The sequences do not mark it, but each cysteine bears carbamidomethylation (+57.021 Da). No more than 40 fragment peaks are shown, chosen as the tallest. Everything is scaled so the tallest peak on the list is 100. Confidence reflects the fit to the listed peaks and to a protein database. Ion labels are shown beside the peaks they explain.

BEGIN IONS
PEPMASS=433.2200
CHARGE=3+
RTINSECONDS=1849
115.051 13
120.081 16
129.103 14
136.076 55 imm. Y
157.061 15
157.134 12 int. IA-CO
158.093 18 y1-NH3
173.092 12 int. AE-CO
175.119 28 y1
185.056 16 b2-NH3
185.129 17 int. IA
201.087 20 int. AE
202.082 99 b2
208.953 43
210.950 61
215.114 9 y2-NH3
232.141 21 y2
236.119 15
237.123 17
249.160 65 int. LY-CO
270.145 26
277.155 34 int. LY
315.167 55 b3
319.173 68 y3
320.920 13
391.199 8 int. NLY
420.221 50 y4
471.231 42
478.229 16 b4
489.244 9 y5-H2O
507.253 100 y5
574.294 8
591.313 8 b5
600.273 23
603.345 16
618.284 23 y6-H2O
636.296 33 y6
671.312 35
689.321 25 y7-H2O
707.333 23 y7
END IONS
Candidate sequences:
#1 SNLYIAESTSGR (confidence 99%)
Calculated mass: 1296.6310 Da
Explained intensity: 70%
From protein: Large ribosomal subunit protein uL22m (MRPL22, Q9NWU5)
Location: 132-143
Protein's organism: Homo sapiens
Precursor neutral mass: 1296.638 Da
Order not shown by the fragments: S1-N2

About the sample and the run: Origin (species): Homo sapiens. Protein cleavage by trypsin. The experiment used HCD for fragmentation.